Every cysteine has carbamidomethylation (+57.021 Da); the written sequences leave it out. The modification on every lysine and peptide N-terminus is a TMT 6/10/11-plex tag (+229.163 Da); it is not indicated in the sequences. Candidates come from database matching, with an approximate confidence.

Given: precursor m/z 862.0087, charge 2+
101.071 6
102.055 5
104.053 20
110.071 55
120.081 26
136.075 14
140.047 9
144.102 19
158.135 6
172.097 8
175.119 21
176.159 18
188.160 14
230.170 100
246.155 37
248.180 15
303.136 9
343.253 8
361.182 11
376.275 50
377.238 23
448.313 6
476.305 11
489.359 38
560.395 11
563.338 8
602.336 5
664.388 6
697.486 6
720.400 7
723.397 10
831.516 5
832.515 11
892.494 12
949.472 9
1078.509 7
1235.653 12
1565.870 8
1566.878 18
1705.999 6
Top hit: FVSTLDLNDIK (0.99)
Formula: C73[13C]8H133N15[15N]2O23 | Calculated mass: 1721.9969 Da | Precursor error: +3.4 ppm | Backbone bonds with an ion: 7 of 10 | From protein: HP domain-containing protein (NEMVEDRAFT_v1g203827, A7RY13) | Position in protein: 309-319 | Protein's organism: Nematostella vectensis | Measured neutral mass: 1722.003 Da
Identified fragments:
m/z 120.081: F immonium
m/z 230.170: intact tag
m/z 376.275: y1
m/z 377.238: b1
m/z 448.313: a2
m/z 476.305: b2
m/z 489.359: y2
m/z 563.338: b3
m/z 664.388: b4
m/z 831.516: y5
m/z 892.494: b6

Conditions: Sample organism: Nematostella vectensis. Experimental condition: material: decellularized mesoglea (extracellular matrix). Peptides were produced with trypsin as the protease. These spectra were measured on Q Exactive.